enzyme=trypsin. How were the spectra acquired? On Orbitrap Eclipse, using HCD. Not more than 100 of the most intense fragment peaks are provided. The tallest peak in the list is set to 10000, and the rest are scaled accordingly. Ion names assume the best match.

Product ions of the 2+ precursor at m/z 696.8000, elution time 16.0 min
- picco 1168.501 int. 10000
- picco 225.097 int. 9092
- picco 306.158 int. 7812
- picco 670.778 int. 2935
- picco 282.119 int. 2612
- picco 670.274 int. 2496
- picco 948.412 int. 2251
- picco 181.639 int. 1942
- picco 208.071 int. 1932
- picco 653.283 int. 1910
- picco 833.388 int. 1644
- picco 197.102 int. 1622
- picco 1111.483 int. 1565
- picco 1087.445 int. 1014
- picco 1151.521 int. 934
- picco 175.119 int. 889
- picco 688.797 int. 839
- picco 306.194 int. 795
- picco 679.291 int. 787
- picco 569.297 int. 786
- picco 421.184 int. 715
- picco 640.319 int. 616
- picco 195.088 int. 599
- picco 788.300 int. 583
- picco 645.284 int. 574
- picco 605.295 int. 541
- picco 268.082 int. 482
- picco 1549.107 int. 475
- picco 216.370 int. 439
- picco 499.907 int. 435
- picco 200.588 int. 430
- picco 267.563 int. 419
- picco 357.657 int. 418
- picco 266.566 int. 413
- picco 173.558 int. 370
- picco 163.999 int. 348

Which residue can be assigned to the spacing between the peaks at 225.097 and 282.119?
A residue mass of 57.021, that of glycine (G), matches the observed gap of 57.022.

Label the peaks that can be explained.
175.119: y1 +R, 306.158: y2 +M, 421.184: y3 +D, 833.388: y7, 948.412: y8 +D, 1111.483: y9 +Y, 1168.501: y10 +G, 653.283: y11 2+ +H, 225.097: b2 +SH, 282.119: b3 +G, 788.300: b7, 1087.445: b10 +AID, 197.102: a2, 195.088: internal-HG

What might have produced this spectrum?
SHGYDNNAIDMR
Confidence: 99%

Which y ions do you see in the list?
y1, y2, y3, y7, y8, y9, y10 and y11.